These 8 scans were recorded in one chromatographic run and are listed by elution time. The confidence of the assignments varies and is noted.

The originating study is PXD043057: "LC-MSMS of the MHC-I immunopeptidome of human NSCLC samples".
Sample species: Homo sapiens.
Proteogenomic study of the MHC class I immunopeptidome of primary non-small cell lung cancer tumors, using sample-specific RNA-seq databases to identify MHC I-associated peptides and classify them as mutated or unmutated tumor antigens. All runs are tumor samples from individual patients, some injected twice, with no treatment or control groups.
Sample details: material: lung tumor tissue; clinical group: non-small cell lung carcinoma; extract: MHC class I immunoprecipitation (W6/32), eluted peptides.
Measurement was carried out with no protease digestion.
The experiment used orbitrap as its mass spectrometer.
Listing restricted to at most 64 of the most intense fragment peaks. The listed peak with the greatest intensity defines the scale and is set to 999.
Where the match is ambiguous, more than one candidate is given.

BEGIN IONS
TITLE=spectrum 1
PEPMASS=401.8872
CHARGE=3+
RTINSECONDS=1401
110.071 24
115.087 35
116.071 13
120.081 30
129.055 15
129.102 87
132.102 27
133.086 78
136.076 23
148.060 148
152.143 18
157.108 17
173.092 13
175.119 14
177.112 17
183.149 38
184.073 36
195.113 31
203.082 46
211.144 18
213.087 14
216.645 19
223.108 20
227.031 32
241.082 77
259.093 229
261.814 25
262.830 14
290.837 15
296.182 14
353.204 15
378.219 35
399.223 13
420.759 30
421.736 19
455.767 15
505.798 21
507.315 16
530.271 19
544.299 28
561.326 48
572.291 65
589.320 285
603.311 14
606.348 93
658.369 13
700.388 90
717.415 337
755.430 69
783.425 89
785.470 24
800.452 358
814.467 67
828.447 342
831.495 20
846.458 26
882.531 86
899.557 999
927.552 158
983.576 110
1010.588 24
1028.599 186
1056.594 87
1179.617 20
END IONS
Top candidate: RRFEKPLEE
Reliability: 0.98
Modified residues: none | Calculated monoisotopic mass: 1202.6408 Da | Backbone bonds with an ion: 6 of 8 | Precursor neutral mass: 1202.640 Da
Labelled peaks:
m/z 120.081: imm F
m/z 148.060: y1
m/z 157.108: b2++
m/z 259.093: y2-H2O
m/z 296.182: b2-NH3
m/z 399.223: b6-NH3++
m/z 455.767: b7-NH3++
m/z 561.326: a4
m/z 572.291: b4-NH3
m/z 589.320: b4
m/z 700.388: b5-NH3
m/z 717.415: b5
m/z 814.467: b6
m/z 899.557: a7
m/z 927.552: b7
m/z 1028.599: a8
m/z 1056.594: b8

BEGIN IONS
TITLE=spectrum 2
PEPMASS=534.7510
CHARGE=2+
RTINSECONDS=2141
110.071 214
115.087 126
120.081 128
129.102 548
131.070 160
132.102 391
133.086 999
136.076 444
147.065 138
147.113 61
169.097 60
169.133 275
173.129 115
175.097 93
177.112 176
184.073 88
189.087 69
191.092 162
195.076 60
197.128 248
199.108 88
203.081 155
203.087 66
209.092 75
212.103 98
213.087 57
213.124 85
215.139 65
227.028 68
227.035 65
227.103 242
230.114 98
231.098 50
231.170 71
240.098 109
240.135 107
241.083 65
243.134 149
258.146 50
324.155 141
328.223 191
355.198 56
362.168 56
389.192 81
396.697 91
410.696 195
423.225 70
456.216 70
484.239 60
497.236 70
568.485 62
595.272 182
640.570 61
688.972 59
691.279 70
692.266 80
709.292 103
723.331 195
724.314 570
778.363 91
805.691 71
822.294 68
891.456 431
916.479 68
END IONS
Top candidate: no peptide assigned
Precursor neutral mass: 1067.487 Da

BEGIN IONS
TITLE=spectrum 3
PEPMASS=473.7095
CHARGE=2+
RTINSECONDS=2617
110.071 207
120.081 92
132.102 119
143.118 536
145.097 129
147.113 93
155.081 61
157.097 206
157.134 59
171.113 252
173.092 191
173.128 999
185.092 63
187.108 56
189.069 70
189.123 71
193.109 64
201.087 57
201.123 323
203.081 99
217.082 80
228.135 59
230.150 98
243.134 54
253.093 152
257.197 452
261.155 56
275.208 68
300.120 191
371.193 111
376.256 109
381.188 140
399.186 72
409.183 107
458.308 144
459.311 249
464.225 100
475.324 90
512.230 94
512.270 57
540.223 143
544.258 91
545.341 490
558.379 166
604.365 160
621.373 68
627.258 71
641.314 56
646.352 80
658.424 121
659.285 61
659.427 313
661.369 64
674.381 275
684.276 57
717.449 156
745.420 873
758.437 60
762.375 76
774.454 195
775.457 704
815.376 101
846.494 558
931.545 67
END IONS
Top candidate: MGVDHMSGL
Reliability: 0.90
Modified residues: none | Calculated monoisotopic mass: 945.4048 Da | Backbone bonds with an ion: 7 of 8 | Precursor neutral mass: 945.404 Da
Labelled peaks:
m/z 110.071: imm H
m/z 132.102: y1
m/z 171.113: y2-H2O
m/z 189.069: b2
m/z 189.123: y2
m/z 399.186: y8-H2O++
m/z 512.230: a5
m/z 540.223: b5
m/z 544.258: y5
m/z 659.285: y6
m/z 815.376: y8

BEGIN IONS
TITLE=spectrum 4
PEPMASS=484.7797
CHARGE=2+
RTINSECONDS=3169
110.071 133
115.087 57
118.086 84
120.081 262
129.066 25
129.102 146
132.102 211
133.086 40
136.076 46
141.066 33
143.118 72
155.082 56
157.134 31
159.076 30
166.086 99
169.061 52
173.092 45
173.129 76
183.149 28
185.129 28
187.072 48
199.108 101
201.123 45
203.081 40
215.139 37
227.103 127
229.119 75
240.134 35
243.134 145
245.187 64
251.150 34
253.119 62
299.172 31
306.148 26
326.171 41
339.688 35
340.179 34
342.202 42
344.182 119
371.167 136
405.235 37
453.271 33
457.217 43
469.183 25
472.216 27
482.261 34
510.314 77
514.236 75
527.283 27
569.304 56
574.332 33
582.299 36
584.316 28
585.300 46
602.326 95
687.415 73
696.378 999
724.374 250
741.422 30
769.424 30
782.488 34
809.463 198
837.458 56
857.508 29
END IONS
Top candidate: GENRGPILL
Reliability: 0.90
Modified residues: none | Calculated monoisotopic mass: 967.5451 Da | Backbone bonds with an ion: 6 of 8 | Precursor neutral mass: 967.545 Da
Labelled peaks:
m/z 132.102: y1
m/z 159.076: a2
m/z 169.061: b2-H2O
m/z 187.072: b2
m/z 245.187: y2
m/z 306.148: b6++
m/z 457.217: b4
m/z 514.236: b5
m/z 696.378: a7
m/z 724.374: b7
m/z 782.488: y7
m/z 809.463: a8
m/z 837.458: b8

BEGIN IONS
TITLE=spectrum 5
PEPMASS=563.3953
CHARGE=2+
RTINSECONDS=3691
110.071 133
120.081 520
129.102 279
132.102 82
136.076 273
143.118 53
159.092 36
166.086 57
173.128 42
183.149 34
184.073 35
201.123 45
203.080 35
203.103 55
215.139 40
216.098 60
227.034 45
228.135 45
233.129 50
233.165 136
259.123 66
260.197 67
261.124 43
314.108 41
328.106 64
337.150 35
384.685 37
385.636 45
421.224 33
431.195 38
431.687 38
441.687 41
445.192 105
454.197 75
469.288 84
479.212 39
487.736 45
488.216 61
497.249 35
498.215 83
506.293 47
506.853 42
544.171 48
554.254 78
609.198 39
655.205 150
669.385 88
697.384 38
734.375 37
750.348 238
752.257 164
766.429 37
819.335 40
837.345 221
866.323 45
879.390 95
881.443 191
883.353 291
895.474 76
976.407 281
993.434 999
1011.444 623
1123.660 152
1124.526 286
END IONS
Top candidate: unassigned
Precursor neutral mass: 1124.776 Da

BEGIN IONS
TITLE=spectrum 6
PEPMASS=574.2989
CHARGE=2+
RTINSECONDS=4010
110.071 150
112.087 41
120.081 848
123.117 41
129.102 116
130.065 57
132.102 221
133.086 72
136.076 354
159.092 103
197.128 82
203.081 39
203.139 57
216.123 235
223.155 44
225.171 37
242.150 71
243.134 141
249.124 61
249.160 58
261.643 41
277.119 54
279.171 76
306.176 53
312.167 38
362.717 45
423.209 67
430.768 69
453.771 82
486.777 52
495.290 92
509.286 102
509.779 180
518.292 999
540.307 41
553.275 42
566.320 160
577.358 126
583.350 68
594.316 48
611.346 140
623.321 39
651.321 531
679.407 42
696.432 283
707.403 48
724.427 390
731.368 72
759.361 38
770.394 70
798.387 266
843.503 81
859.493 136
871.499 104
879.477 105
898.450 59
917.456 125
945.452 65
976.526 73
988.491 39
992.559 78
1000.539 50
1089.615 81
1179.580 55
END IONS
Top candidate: REHVEFFAL
Reliability: 0.95
Modified residues: none | Calculated monoisotopic mass: 1146.5822 Da | Backbone bonds with an ion: 6 of 8 | Precursor neutral mass: 1146.583 Da
Labelled peaks:
m/z 110.071: imm H
m/z 112.087: imm R-NH3
m/z 120.081: imm F
m/z 132.102: y1
m/z 203.139: y2
m/z 261.643: b4++
m/z 423.209: b3
m/z 651.321: b5
m/z 770.394: a6
m/z 798.387: b6
m/z 945.452: b7

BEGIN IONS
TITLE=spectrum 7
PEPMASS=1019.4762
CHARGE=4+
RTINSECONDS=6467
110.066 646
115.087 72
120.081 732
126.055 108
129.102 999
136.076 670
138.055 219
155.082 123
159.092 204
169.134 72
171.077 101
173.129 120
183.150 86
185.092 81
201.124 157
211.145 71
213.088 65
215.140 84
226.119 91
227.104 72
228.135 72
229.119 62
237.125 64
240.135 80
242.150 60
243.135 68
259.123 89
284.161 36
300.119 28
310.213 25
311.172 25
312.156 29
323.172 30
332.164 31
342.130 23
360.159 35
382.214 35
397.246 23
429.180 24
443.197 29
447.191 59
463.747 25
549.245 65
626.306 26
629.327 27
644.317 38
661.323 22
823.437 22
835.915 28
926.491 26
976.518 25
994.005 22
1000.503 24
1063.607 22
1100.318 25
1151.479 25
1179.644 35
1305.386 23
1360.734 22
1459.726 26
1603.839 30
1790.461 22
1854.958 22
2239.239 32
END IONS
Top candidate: unidentified
Precursor neutral mass: 4073.876 Da

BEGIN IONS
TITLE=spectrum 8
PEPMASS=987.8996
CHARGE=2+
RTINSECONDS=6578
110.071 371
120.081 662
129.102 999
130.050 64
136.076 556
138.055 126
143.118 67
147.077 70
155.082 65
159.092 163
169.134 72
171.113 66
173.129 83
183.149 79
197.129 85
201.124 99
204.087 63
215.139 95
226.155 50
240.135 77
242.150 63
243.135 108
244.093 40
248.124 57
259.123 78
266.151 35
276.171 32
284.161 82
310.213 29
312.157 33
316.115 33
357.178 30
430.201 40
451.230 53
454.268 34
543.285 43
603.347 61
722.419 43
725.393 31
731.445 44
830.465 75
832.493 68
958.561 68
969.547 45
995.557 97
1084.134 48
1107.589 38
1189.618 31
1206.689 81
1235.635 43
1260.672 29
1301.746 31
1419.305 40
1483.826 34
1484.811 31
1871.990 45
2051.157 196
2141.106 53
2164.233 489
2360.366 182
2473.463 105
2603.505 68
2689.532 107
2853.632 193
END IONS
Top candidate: no confident match
Precursor neutral mass: 1973.785 Da